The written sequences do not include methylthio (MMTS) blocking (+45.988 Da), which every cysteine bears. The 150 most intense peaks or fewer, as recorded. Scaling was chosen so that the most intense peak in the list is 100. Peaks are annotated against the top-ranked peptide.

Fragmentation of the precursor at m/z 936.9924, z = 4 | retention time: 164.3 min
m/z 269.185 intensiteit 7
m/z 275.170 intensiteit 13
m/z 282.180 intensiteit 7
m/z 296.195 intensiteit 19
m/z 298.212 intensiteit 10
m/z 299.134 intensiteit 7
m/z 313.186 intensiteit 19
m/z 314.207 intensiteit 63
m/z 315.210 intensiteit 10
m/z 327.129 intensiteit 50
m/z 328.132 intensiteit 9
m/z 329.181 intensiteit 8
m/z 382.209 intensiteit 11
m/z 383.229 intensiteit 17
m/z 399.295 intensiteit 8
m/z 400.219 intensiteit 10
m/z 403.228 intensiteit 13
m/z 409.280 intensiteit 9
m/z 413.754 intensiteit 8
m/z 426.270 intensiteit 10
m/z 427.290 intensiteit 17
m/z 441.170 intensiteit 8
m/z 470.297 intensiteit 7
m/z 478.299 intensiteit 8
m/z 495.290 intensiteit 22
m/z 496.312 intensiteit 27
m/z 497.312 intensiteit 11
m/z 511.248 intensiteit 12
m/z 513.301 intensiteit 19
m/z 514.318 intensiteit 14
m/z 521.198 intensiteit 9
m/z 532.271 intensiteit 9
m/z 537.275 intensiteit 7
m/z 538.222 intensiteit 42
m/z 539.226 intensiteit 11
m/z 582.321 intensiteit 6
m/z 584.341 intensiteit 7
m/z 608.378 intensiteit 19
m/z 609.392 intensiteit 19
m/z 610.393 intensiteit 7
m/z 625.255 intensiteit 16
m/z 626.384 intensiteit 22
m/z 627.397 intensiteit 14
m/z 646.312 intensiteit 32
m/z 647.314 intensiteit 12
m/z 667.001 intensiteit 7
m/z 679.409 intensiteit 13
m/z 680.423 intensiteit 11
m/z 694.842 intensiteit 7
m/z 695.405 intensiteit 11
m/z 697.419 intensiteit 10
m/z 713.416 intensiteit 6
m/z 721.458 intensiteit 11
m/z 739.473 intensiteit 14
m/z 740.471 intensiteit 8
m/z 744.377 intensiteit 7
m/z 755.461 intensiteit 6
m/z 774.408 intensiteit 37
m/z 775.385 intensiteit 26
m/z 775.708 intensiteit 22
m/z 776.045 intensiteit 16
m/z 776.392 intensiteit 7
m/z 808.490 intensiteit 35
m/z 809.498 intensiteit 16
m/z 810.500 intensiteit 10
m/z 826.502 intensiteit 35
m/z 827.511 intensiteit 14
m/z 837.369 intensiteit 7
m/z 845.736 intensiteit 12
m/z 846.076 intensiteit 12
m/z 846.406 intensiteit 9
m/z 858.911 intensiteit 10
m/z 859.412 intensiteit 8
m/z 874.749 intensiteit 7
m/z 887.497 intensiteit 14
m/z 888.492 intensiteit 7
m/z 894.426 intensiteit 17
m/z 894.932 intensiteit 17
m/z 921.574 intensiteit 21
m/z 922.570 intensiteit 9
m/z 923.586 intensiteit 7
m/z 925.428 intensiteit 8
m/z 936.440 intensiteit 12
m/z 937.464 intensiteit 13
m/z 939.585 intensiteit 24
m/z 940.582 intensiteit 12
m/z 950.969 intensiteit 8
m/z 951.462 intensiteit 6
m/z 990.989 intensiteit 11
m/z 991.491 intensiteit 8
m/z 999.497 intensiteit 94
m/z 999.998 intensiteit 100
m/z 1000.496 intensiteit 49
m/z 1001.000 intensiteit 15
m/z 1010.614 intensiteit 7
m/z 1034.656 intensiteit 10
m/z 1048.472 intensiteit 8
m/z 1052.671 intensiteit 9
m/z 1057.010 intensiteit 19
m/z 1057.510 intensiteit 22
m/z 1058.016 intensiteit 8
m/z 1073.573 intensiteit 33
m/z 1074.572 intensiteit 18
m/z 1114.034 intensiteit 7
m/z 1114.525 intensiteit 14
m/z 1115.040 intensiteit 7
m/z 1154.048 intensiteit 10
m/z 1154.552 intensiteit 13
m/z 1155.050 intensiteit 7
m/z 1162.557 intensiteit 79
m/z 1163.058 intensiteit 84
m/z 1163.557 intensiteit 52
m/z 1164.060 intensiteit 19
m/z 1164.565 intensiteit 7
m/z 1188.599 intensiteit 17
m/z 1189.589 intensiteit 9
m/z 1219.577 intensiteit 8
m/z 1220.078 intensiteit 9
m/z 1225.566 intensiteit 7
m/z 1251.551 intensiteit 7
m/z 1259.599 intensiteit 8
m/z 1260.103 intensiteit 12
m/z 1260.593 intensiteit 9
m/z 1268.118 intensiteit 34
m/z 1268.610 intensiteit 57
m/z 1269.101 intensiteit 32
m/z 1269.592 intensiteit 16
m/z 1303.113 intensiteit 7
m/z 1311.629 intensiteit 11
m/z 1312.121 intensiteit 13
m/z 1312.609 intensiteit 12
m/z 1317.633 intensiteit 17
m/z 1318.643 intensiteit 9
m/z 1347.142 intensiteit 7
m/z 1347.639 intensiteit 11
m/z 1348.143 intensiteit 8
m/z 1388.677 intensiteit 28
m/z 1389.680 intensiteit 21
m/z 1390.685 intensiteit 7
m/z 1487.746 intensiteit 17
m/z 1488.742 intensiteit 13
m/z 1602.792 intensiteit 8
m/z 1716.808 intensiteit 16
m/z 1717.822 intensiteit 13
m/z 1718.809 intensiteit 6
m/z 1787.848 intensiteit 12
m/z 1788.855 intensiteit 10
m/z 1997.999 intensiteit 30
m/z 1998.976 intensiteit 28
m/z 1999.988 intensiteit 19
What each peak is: 275.17: y3 | 282.18: internal PLA | 296.20: b3-H2O | 298.21: internal ALL | 299.13: internal SPN | 313.19: internal IQA | 314.21: b3 | 315.21: b3 isotope | 327.13: internal PND | 328.13: internal PND isotope | 329.18: internal SIQ | 399.30: a4 | 400.22: internal SIQA | 403.23: y4 | 409.28: b4-H2O | 426.27: internal IQAL | 427.29: b4 | 441.17: internal NPND | 496.31: b5-H2O | 497.31: b5-H2O isotope | 511.25: internal PLAND | 514.32: b5 | 532.27: y5 | 538.22: internal PNPND | 539.23: internal PNPND isotope | 609.39: b6-H2O | 610.39: b6-H2O isotope | 646.31: y6 | 647.31: y6 isotope | 694.84: y12^2+ | 744.38: y13^2+ | 755.46: b7 | 774.41: y7 | 808.49: b8-H2O | 809.50: b8-H2O isotope | 810.50: b8-H2O 2nd isotope | 826.50: b8 | 827.51: b8 isotope | 845.74: y23^3+ | 846.08: y23^3+ isotope | 846.41: y23^3+ 2nd isotope | 858.91: y15^2+ | 859.41: y15^2+ isotope | 874.75: y24^3+ | 887.50: y8 | 894.43: y16^2+ | 894.93: y16^2+ isotope | 921.57: b9-H2O | 922.57: b9-H2O isotope | 939.59: b9 | 940.58: b9 isotope | 950.97: y17^2+ | 951.46: y17^2+ isotope | 990.99: y18-NH3^2+ | 991.49: y18-NH3^2+ isotope | 999.50: y18^2+ | 1000.00: y18^2+ isotope | 1000.50: y18^2+ 2nd isotope | 1001.00: y18^2+ 3rd isotope | 1034.66: b10-H2O | 1052.67: b10 | 1057.01: y19^2+ | 1057.51: y19^2+ isotope | 1058.02: y19^2+ 2nd isotope | 1073.57: y9 | 1074.57: y9 isotope | 1114.03: y20^2+ | 1154.05: y21-NH3^2+ | 1154.55: y21-NH3^2+ isotope | 1155.05: y21-NH3^2+ 2nd isotope | 1162.56: y21^2+ | 1163.06: y21^2+ isotope | 1163.56: y21^2+ 2nd isotope | 1164.06: y21^2+ 3rd isotope | 1188.60: y10 | 1219.58: y22^2+ | 1220.08: y22^2+ isotope | 1259.60: y23-NH3^2+ | 1260.10: y23-NH3^2+ isotope | 1268.12: y23^2+ | 1268.61: y23^2+ isotope | 1269.10: y23^2+ 2nd isotope | 1269.59: y23^2+ 3rd isotope | 1303.11: y24-NH3^2+ | 1311.63: y24^2+ | 1312.12: y24^2+ isotope | 1317.63: y11 | 1318.64: y11 isotope | 1347.14: y25^2+ | 1347.64: y25^2+ isotope | 1348.14: y25^2+ 2nd isotope | 1388.68: y12 | 1389.68: y12 isotope | 1390.69: y12 2nd isotope | 1487.75: y13 | 1488.74: y13 isotope | 1716.81: y15 | 1717.82: y15 isotope | 1787.85: y16 | 1788.86: y16 isotope | 1998.00: y18
Putative peptide: TVLLSIQALLASPNPNDPLANDVAEDWIKNEQGAK (99%)
Monoisotopic mass: 3743.9370 Da
Matched intensity: 78%
Bond coverage: 28 of 34
Taxon: Saccharomyces cerevisiae

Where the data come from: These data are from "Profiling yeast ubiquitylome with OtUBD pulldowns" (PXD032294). Sample from Saccharomyces cerevisiae. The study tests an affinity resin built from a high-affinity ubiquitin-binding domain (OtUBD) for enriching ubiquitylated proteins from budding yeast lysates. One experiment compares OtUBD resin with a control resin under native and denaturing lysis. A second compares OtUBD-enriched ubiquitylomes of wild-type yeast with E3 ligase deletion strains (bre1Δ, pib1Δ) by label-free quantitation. Experimental condition: material: whole cell lysate, affinity pulldown eluate; medium: YPD; time: mid-exponential phase. The protein sample was treated with trypsin for digestion. These spectra were measured on Q Exactive.